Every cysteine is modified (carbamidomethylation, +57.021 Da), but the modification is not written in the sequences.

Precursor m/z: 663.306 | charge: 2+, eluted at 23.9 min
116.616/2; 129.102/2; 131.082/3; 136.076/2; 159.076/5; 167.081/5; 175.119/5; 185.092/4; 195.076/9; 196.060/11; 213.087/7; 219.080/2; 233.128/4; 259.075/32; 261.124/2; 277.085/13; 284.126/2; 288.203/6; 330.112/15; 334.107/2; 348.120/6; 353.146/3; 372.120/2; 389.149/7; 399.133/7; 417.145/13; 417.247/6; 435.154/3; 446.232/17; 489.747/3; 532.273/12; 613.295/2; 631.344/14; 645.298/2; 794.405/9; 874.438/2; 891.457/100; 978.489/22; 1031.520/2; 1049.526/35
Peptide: EM[+15.9949]ASPYVDELR, very high, 99%
Elemental formula: C56H88N14O21S; Bond coverage: 9 of 10; Measured neutral mass: 1324.597 Da; Order taken from the database: E1-M2
Assigned peaks:
* 131.082 = AS-CO internal
* 136.076 = immonium Y
* 159.076 = AS internal
* 167.081 = SP-H2O internal
* 175.119 = y1
* 185.092 = SP internal
* 213.087 = b2-CH4SO
* 219.080 = M[+15.9949]A internal
* 233.128 = PY-CO internal
* 259.075 = b2-H2O
* 261.124 = PY internal
* 277.085 = b2
* 284.126 = b3-CH4SO
* 288.203 = y2
* 330.112 = b3-H2O
* 348.120 = b3
* 417.145 = b4-H2O
* 417.247 = y3
* 435.154 = b4
* 446.232 = y7^2
* 489.747 = y8^2
* 532.273 = y4
* 631.344 = y5
* 794.405 = y6
* 874.438 = y7-NH3
* 891.457 = y7
* 978.489 = y8
* 1031.520 = y9-H2O
* 1049.526 = y9

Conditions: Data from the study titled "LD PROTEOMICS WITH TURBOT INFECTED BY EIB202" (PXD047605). Biological source: Scophthalmus maximus. Sample details: material: liver lipid droplets; time: 48 hours post-injection; treatment: PBS injection (control). The proteins had been digested by trypsin. Data were collected with HCD fragmentation on Q Exactive HF.